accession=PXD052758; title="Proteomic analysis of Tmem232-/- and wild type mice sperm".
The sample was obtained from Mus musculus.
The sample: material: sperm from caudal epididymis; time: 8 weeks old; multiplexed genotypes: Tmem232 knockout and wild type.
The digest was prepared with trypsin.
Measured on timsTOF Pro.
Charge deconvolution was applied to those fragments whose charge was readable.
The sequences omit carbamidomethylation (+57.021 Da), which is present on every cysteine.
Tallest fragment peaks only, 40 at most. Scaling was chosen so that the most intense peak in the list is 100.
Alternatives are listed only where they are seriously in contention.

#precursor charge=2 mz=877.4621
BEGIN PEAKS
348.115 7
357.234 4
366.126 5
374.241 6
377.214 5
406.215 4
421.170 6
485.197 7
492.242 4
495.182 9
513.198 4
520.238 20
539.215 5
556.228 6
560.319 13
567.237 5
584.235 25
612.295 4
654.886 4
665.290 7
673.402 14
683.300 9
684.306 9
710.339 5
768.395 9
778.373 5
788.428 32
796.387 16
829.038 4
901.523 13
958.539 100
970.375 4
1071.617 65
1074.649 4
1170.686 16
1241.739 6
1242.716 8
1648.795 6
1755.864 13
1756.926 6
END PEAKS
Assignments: 374.241 (y(3) +QVK); 560.319 (y(4) +W); 673.402 (y(5) +L); 788.428 (y(6) +D); 901.523 (y(7) +L); 958.539 (y(8) +G); 1071.617 (y(9) +L); 1170.686 (y(10) +V); 1241.739 (y(11) +A); 366.126 (b(3) +YDS); 513.198 (b(4) +F); 584.235 (b(5) +A); 683.300 (b(6) +V); 796.387 (b(7) +L); 348.115 (b(3)-H2O); 495.182 (b(4)-H2O); 665.290 (b(6)-H2O); 778.373 (b(7)-H2O); 768.395 (a(7)); 421.170 (DSFA internal)
Match: YDSFAVLGLDLWQVK - high
Modifications: none; Formula: C84H124N18O23; Error: +0.6 ppm; Share of listed intensity explained: 74%; Bonds covered: 10 of 14; Species: Mus musculus; Neutral mass: 1752.910 Da; Peptide ends: one end was not made by the enzyme; Stretches of unproven order: Y1-S3, Q13-K15